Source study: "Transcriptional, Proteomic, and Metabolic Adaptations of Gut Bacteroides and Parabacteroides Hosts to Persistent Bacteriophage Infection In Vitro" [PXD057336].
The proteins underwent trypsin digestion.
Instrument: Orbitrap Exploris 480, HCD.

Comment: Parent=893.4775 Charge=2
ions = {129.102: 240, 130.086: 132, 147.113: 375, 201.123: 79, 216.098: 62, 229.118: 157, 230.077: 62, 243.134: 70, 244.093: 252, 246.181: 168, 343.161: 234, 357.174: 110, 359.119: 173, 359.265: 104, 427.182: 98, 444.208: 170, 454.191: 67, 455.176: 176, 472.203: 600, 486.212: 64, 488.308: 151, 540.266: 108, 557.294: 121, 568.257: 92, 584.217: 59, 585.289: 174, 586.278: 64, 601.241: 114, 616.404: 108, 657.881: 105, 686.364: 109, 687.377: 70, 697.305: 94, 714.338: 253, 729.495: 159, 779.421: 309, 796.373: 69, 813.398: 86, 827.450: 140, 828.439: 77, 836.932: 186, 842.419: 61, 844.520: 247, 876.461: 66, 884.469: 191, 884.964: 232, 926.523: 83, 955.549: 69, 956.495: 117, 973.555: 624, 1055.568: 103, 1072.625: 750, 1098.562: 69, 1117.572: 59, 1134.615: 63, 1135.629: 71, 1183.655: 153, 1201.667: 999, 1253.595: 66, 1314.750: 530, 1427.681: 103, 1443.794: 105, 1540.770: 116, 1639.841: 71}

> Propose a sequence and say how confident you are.
LDNELEVEDLKELVK
ID confidence: very strong, 99%

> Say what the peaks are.
y(1)-H2O (129.10) | y(1)-NH3 (130.09) | y(1) (147.11) | a(2) (201.12) | internal-NE-CO (216.10) | b(2) (229.12) | internal-DN (230.08) | internal-EL (243.13) | internal-NE (244.09) | y(2) (246.18) | b(3) (343.16) | internal-NEL (357.17) | internal-DNE (359.12) | y(3) (359.27) | a(4) (444.21) | b(4)-H2O (454.19) | b(4)-NH3 (455.18) | b(4) (472.20) | y(4) (488.31) | a(5) (557.29) | b(5)-NH3 (568.26) | b(5) (585.29) | y(5) (616.40) | y(11)^2 (657.88) | b(6)-NH3 (697.31) | y(13)^2 (779.42) | b(7)-NH3 (796.37) | b(7) (813.40) | y(14)^2 (836.93) | y(7) (844.52) | precursor-H2O^2 (884.47) | precursor-NH3^2 (884.96) | y(8)-H2O (955.55) | y(8) (973.56) | y(9) (1072.63) | y(10)-H2O (1183.66) | y(10) (1201.67) | y(11) (1314.75) | b(12) (1427.68) | y(12) (1443.79) | b(13) (1540.77) | b(14) (1639.84)

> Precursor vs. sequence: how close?
With a calculated m/z of 893.4777, the error comes to -0.2 ppm.

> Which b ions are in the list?
b2, b3, b4, b5, b7, b12, b13 and b14.

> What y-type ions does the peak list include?
y1, y2, y3, y4, y5, y7, y8, y9, y10, y11, y12, y13 and y14.

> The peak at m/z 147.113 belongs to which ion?
The m/z 147.113 peak is y(1), meaning the last residue (K), charge 1+.